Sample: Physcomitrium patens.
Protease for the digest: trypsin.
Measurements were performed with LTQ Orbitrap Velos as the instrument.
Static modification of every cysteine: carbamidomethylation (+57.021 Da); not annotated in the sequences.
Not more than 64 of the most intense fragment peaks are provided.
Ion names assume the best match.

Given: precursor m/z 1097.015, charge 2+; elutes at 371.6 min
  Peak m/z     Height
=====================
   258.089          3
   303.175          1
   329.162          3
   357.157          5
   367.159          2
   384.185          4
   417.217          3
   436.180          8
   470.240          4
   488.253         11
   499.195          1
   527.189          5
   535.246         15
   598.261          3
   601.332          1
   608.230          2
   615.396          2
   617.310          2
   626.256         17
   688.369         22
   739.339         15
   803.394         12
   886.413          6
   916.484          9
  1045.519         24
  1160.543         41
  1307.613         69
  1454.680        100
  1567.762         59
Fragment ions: 303.175: y2, 417.217: y3, 488.253: y4, 601.332: y5, 688.369: y6, 803.394: y7, 916.484: y8, 1045.519: y9, 1160.543: y10, 1307.613: y11, 1454.680: y12, 1567.762: y13, 367.159: b4, 527.189: b5, 626.256: b6, 739.339: b7, 886.413: b8, 470.240: y4-18, 499.195: a5, 598.261: a6, 258.089: internal PC, 357.157: internal PCV, 617.310: internal PCVLF
Shortlist: {"[Gln->pyro-Glu]-QSAPCVLFFDELDSIANQR": "very high, 99%"}
PTMs: cyclisation to pyroglutamate on the N-terminus
Bonds covered: 14 of 18